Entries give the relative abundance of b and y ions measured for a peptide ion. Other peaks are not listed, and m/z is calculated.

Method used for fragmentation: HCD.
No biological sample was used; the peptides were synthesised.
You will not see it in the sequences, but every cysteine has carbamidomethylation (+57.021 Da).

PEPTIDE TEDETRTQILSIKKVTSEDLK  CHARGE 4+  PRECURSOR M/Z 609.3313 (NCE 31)
    147.113   19% y1
    231.098   39% b2
    260.197   47% y2
    346.124   6% b3
    375.224   4% y3
    460.258   5% y8++
    481.215   3% b8++
    524.306   5% y9++
    537.757   2% b9++
    580.848   2% y10++
    591.298   6% y5
    624.364   9% y11++
    654.053   12% y17+++
    680.906   8% y12++
    692.346   10% y6
    694.357   1% b12++
    697.067   13% y18+++
    725.709   7% b19+++
    735.409   100% y19+++
    737.448   3% y13++
    763.404   1% b20+++
    778.423   25% y20+++
    791.415   13% y7
    852.001   2% y15++
    919.509   8% y8
    961.422   3% b8
    1030.547   2% b18++
    1047.604   3% y9
    1074.506   2% b9
    1247.721   2% y11

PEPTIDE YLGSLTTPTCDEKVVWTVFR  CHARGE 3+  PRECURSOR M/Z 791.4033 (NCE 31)
    175.119   6% y1
    277.155   34% b2
    322.187   5% y2
    334.176   11% b3
    421.208   6% b4
    421.256   3% y3
    522.303   11% y4
    534.292   1% b5
    582.332   3% y9++
    708.383   21% y5
    719.861   6% y11++
    770.385   5% y12++
    807.451   21% y6
    818.911   100% y13++
    869.435   37% y14++
    906.520   14% y7
    919.959   35% y15++
    976.501   11% y16++
    1020.017   8% y17++
    1034.615   7% y8
    1048.528   46% y18++
    1105.070   3% y19++
    1163.657   7% y9
    1278.684   4% y10
    1438.715   3% y11
    1539.762   3% y12
    1636.815   14% y13

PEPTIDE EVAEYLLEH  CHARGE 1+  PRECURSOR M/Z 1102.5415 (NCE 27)
    156.077   49% y1
    229.118   5% b2
    285.119   44% y2
    300.155   7% b3
    398.203   89% y3
    429.198   37% b4
    511.287   56% y4
    592.261   58% b5
    674.351   46% y5
    705.345   100% b6
    803.393   20% y6
    818.429   66% b7
    874.430   30% y7
    947.472   53% b8
    973.499   5% y8

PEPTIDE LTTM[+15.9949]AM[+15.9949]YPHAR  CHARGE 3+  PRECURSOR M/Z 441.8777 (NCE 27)
    175.119   17% y1
    215.139   40% b2
    240.638   7% y4++
    246.156   17% y2
    322.169   5% y5++
    383.215   15% y3
    395.687   8% y6++
    431.205   42% y7++
    480.268   100% y4
    504.723   54% y8++
    555.247   66% y9++
    575.257   6% b10++
    605.771   19% y10++
    643.331   49% y5
    790.366   28% y6
    861.404   53% y7
    1008.439   7% y8